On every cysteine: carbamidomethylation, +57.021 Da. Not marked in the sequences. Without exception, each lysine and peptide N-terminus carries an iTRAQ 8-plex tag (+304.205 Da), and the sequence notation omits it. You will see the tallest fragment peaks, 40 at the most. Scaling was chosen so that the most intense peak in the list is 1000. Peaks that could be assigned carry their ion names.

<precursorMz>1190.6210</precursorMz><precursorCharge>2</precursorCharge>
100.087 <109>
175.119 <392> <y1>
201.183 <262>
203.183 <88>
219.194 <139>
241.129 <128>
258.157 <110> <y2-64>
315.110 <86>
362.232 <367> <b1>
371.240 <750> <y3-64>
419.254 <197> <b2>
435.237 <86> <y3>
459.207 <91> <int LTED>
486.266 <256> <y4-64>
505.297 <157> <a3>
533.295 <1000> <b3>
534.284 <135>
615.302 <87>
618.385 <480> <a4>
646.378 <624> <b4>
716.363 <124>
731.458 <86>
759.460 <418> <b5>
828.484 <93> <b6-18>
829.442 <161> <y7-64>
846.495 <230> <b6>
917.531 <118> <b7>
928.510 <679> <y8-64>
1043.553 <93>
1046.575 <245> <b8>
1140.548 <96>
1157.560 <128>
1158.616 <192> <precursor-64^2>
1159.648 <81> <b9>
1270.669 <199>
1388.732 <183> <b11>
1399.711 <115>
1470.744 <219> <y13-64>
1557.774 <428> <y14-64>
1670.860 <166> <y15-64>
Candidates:
1. GGNLLSAELNDVLTEDIM[Oxidation]R 99%
PTMs: oxidation on M18 | Monoisotopic mass: 2379.2258 Da | Mass error: +0.7 ppm | Share of listed intensity explained: 80% | Cleavages seen: 12 of 18 | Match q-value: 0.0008 | Species: Phaeodactylum tricornutum | Order not fixed by the main ion series: N10-D11, V12-D16, I17-M18

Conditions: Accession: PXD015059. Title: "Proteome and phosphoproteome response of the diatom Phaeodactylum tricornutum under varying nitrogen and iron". The biological source of the sample is Phaeodactylum tricornutum. Experimental condition: material: cells. Protease for the digest: trypsin. Analysis was carried out on LTQ Orbitrap Velos.